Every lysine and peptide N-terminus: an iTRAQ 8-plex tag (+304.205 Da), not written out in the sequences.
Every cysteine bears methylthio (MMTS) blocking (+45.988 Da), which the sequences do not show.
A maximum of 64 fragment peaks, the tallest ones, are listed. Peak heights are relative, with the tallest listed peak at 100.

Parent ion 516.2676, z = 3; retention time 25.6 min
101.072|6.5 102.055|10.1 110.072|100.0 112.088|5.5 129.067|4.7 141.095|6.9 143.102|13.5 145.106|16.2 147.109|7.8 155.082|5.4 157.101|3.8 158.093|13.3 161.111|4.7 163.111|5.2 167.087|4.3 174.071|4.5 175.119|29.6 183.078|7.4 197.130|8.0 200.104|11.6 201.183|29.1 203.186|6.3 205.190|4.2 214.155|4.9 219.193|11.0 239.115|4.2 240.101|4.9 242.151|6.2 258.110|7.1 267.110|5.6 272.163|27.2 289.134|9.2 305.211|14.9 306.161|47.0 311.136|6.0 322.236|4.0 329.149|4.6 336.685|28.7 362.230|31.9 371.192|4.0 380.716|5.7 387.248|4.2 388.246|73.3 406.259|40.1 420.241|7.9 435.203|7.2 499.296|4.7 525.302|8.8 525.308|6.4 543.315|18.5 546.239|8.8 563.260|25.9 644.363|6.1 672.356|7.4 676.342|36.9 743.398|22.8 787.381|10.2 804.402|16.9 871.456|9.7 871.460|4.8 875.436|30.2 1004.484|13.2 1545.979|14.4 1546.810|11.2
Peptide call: THEAQIQEMR
Conf.: 0.99
Chemical formula: C57[13C]7H107N20[15N]O21S; Precursor mass error: -4.3 ppm; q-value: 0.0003; From protein: Myosin-9 (MYH9, P35579)
Assignments: 101.072 = immonium Q | 102.055 = immonium E | 110.072 = immonium H | 112.088 = immonium R-NH3 | 158.093 = y1-NH3 | 175.119 = y1 | 200.104 = int. AQ | 214.155 = int. QI-CO | 239.115 = int. HE-CO | 242.151 = int. QI | 258.110 = int. QE | 267.110 = int. HE | 272.163 = b2^2 | 289.134 = y2-NH3 | 305.211 = intact tag | 306.161 = y2 | 336.685 = b3^2 | 371.192 = int. IQE | 406.259 = b1 | 435.203 = y3 | 525.308 = b2-H2O | 543.315 = b2 | 546.239 = y4-NH3 | 563.260 = y4 | 644.363 = a3 | 672.356 = b3 | 676.342 = y5 | 743.398 = b4 | 787.381 = y6-NH3 | 804.402 = y6 | 871.456 = b5 | 875.436 = y7 | 1004.484 = y8

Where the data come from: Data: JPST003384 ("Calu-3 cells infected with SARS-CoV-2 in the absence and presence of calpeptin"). Sampled organism(s): Homo sapiens. Conditions of this sample: strain: Calu-3; material: cells. Protease used: trypsin. The mass spectrometer was TripleTOF 5600.